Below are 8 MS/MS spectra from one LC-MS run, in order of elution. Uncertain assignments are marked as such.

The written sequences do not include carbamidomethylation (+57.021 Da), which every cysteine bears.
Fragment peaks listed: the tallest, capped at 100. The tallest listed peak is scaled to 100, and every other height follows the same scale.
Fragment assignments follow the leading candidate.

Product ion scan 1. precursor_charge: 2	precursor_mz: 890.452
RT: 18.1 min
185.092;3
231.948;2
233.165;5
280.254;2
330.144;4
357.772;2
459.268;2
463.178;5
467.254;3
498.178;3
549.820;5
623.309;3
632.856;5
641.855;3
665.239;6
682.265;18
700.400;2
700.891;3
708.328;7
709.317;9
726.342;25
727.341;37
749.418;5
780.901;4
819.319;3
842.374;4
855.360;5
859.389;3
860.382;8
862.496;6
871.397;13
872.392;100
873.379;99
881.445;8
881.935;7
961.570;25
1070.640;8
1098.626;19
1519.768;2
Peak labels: none made
Matches: no confident match

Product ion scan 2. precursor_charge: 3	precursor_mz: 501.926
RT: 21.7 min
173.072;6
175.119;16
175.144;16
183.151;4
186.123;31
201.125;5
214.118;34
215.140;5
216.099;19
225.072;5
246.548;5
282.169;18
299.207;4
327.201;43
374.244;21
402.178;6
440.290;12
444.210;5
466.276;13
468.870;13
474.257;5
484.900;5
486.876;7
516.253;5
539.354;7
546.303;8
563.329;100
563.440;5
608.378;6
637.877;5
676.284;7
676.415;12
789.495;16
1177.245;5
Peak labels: none made
Matches: no peptide assigned
A peptide near this m/z would explain some peaks: NVLIPPPPR (2+), giving 175.119 = y1; 214.118 = b2; 327.201 = b3; 440.290 = b4; 466.276 = y4; 563.329 = y5; 676.415 = y6; 789.495 = y7

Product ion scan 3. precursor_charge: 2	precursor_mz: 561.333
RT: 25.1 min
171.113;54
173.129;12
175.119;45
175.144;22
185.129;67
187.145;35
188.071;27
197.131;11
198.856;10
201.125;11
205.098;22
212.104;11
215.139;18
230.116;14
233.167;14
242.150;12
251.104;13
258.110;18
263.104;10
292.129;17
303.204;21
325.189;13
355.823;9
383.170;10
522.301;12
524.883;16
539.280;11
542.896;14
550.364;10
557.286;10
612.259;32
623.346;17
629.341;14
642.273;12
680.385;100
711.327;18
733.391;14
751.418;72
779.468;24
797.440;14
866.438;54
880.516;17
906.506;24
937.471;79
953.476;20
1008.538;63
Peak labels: 171.113 = b2; 212.104 = int(GAT-18); 230.116 = int(GAT); 242.150 = b3; 303.204 = y3; 325.189 = b4-18; 779.468 = y7; 880.516 = y8
Matches:
1. LGATVYTIGVK (confidence 0.75)
2. something unlisted (confidence 0.25)

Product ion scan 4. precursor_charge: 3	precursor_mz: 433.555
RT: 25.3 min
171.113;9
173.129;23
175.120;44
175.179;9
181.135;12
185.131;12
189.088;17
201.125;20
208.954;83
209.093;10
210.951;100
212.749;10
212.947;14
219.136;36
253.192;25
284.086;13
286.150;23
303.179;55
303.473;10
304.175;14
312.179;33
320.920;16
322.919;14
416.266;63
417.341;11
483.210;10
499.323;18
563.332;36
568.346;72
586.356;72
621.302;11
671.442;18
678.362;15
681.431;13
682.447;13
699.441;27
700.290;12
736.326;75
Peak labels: 175.120 = y1; 189.088 = b2; 286.150 = y2-17; 303.179 = y2; 416.266 = y3; 563.332 = y4; 621.302 = b5; 678.362 = y5; 736.326 = b6
Matches:
1. STRFEDFLQR (confidence 0.95)
Order not shown by the fragments: S1-T2, R3-E5

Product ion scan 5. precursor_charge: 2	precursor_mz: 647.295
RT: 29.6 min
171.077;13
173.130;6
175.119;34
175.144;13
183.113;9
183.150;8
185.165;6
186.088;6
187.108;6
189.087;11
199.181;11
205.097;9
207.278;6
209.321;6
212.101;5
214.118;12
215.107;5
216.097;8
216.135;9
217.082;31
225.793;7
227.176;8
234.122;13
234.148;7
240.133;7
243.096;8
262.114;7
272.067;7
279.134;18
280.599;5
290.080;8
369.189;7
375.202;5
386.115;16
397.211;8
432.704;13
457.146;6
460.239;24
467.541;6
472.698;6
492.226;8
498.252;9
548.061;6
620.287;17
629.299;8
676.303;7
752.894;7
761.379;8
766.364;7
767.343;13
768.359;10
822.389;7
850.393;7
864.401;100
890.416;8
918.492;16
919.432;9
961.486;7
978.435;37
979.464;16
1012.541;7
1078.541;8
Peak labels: 175.119 = y1; 189.087 = a2; 217.082 = b2; 432.704 = y7^2; 492.226 = y4; 620.287 = y5; 767.343 = y6; 864.401 = y7; 978.435 = y8
Matches:
1. TDVNPFQAMDR (confidence 0.90)
Order not shown by the fragments: T1-D2, A8-D10

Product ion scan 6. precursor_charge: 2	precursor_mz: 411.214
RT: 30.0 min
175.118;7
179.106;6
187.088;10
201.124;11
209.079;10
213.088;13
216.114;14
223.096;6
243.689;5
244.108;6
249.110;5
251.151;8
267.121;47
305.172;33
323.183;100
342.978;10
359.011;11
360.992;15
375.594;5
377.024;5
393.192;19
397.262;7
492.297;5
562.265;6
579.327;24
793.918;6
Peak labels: none made
Matches: no confident match

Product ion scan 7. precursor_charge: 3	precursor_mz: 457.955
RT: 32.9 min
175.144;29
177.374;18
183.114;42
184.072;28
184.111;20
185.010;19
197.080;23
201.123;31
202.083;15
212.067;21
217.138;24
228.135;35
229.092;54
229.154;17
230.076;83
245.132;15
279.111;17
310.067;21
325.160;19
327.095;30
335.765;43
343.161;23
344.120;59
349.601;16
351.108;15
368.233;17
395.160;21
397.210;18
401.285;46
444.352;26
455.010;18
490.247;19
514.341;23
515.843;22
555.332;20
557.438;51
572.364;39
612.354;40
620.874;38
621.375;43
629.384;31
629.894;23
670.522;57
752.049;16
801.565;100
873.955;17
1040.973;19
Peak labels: none made
Matches: not identified

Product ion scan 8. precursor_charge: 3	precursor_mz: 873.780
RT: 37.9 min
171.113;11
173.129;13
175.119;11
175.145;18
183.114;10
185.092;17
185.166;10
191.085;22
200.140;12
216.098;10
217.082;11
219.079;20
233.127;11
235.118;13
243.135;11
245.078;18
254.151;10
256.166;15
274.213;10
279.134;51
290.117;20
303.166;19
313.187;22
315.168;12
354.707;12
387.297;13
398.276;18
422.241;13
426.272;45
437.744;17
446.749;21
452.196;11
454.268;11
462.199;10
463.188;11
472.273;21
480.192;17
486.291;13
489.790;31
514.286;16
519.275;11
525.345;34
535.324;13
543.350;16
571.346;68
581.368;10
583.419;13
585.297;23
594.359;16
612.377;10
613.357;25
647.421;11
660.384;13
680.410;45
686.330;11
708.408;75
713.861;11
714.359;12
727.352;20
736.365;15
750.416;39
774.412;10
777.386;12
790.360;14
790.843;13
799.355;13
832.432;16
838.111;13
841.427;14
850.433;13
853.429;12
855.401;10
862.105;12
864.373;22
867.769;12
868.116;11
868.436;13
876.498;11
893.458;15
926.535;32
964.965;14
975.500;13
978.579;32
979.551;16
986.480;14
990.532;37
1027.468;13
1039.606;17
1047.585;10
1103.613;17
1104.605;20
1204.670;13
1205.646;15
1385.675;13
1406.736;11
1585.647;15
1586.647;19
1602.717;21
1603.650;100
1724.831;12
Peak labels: none made
Matches: no peptide assigned

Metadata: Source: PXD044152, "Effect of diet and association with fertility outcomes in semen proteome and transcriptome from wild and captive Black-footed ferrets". Origin (species): Mustela nigripes. Semen from wild and captive black-footed ferrets kept on different diets (wild prairie dog diet, control horsemeat diet, vitamin E supplemented diet, carcass diet) was profiled by proteomics and transcriptomics to explore links between diet, captivity and fertility. For proteomics, semen from animals of the same diet group was pooled because protein amounts were small. Sample conditions: material: semen (pooled by diet group); method: C18 nanoLC 60 min, Orbitrap Exploris 480, data-dependent acquisition. Peptides were produced with trypsin as the protease.